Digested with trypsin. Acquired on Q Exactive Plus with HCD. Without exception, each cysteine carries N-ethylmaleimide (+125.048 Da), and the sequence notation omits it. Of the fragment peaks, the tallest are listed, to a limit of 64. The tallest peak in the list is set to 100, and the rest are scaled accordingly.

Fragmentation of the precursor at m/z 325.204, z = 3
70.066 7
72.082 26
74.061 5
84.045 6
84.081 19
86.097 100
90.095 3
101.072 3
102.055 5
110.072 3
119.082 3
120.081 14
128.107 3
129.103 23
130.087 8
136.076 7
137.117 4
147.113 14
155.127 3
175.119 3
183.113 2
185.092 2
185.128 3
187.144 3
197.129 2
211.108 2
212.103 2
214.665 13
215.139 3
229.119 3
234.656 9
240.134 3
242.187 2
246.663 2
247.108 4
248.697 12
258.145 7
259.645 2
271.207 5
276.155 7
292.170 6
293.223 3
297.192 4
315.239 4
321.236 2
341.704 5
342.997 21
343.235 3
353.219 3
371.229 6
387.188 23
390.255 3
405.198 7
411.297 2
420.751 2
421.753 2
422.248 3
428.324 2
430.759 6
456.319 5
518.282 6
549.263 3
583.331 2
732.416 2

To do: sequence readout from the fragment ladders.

The neutral mass calculated from the precursor m/z 325.204 and charge 3+ is 972.590 Da.

Start at 19.018 (water plus a proton) and follow the y series from the C-terminus:
y1 147.113: +128.095 = K
y2 276.155: +129.042 = E
y3 405.198: +129.043 = E
y4 518.282: +113.084 = L/I
y6 732.416: +214.134 = a gap that could be L/I + T
The gap from the last y ion to the whole peptide (MH+) is 241.18, which corresponds to a gap that could be K + L/I

b ions, from the N-terminus, starting at a proton (1.007):
b2 242.187: +241.180 = a gap that could be K + L/I
b3 343.235: +101.048 = T
b4 456.319: +113.084 = L/I

These singly charged ions give only part of the sequence: [241.180]TLLEEK. L is written for L/I.

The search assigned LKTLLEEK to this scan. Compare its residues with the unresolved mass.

The gap of 241.180 is LK, calculated 241.179.
Its calculated mass is 972.586 Da, and the precursor gives 972.590.

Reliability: near certain
Fragment matches:
* 147.113 = y1 +K
* 74.061 = y1++
* 276.155 = y2 +E
* 405.198 = y3 +E
* 518.282 = y4 +L
* 259.645 = y4++
* 732.416 = y6 +TL
* 430.759 = y7++ +K
* 242.187 = b2 +LK
* 343.235 = b3 +T
* 456.319 = b4 +L
* 129.103 = y1-H2O
* 130.087 = y1-NH3
* 258.145 = y2-H2O
* 387.188 = y3-H2O
* 421.753 = y7-H2O++
* 422.248 = y7-NH3++
* 315.239 = a3
* 428.324 = a4
* 187.144 = internal-TL-CO
* 197.129 = internal-TL-H2O
* 215.139 = internal-TL
* 84.045 = E-H2O immonium
* 84.081 = K-NH3 immonium
* 86.097 = L/I immonium
* 102.055 = E immonium